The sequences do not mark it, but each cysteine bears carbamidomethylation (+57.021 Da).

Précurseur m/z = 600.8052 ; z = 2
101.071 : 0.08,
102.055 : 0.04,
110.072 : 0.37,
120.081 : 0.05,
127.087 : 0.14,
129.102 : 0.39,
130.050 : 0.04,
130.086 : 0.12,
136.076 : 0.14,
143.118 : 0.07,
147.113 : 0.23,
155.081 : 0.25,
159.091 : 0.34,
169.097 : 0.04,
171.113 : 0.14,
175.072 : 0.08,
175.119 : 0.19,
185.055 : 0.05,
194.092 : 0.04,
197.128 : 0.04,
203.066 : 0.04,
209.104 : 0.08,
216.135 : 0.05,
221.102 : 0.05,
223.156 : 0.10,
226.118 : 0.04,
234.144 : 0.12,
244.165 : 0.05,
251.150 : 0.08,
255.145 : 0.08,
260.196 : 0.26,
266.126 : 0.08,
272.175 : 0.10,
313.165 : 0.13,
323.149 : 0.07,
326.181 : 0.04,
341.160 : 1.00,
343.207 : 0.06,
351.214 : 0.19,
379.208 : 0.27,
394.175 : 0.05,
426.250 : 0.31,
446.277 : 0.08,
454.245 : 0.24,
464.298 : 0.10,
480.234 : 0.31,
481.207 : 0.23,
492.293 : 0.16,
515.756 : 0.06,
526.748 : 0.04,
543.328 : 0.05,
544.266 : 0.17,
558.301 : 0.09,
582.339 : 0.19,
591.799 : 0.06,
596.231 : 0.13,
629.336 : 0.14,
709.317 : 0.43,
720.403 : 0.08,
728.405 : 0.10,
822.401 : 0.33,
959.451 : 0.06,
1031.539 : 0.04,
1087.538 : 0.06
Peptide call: LGAHILDSCSK
Confidence: near certain
Competing matches: none
Mods: only the fixed ones
Elemental formula: C50H85N15O17S
Intensity explained: 45%
Bonds covered: 10 of 10
Protein match: Metabotropic glutamate receptor 2 (Grm2, Q14BI2)
Neutral mass: 1199.596 Da
Peak assignments: 147.113: y1 | 234.144: y2 | 394.175: y3 | 481.207: y4 | 596.231: y5 | 709.317: y6 | 822.401: y7 | 480.234: y8++ | 515.756: y9++ | 544.266: y10++ | 171.113: b2 | 379.208: b4 | 492.293: b5 | 720.403: b7 | 129.102: y1-H2O | 130.086: y1-NH3 | 216.135: y2-H2O | 143.118: a2 | 351.214: a4 | 464.298: a5 | 591.799: p-H2O++ | 266.126: internal GAH | 110.072: imm. H

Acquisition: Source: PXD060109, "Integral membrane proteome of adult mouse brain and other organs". The sample was taken from Mus musculus. Sample conditions: genotype: wild type; material: forebrain; extract: integral membrane fraction (carbonate-extracted); time: adult. Digestion protease: trypsin.